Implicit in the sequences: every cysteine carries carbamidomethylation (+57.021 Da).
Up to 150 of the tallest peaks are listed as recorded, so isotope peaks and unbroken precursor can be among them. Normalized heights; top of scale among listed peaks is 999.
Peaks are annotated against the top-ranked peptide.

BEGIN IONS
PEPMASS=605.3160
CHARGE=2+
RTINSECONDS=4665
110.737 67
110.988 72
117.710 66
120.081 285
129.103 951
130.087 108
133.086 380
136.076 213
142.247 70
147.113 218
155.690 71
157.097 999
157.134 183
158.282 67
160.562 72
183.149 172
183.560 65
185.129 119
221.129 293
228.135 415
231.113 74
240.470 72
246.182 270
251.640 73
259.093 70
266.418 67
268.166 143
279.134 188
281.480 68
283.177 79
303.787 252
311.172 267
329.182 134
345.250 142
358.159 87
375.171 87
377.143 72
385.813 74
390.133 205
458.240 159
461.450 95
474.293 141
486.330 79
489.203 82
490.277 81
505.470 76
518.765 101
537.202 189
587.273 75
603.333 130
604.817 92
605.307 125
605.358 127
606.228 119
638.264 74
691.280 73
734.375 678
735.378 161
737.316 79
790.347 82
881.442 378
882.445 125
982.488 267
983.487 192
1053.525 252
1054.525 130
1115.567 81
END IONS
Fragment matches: 147.113 y1 +K, 246.182 y2 +V, 345.250 y3 +V, 474.293 y4 +E, 603.333 y5 +E, 734.375 y6 +M, 881.442 y7 +F, 982.488 y8 +T, 1053.525 y9 +A, 157.097 b1 +(+43.01)-L, 228.135 b2 +A, 329.182 b3 +T, 130.087 y1-NH3, 311.172 b3-H2O, 458.240 b4-H2O, 129.103 a1, 259.093 int(EE), 358.159 int(EEV), 390.133 int(MEE), 489.203 int(MEEV), 537.202 int(FMEE), 120.081 imm F, 735.378 y6 M+1, 882.445 y7 M+1, 983.487 y8 M+1, 1054.525 y9 M+1
Best candidate: (+43.01)-LATFMEEVVK
How sure: 90%
Modifications: carbamylation on the N-terminus | Theoretical neutral mass: 1208.6111 Da | Precursor mass error: +5.2 ppm | Backbone bonds with an ion: 9 of 9 | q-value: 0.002 | Source protein: 4a-hydroxytetrahydrobiopterin dehydratase (LOC116287585, A0A6P8H3V6) | Position in protein: 95-104 | Measured neutral mass: 1208.617 Da | Stretches of unproven order: none

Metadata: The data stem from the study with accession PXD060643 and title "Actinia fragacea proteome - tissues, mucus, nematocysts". The sample comes from Actinia fragacea. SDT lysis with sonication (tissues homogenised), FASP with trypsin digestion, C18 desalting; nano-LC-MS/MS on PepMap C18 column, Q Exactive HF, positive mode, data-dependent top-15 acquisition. Recorded for this sample: extract: SDT buffer protein extract, trypsin digest. Digestion of the proteins employed trypsin. Run on Q Exactive HF, fragmented with HCD.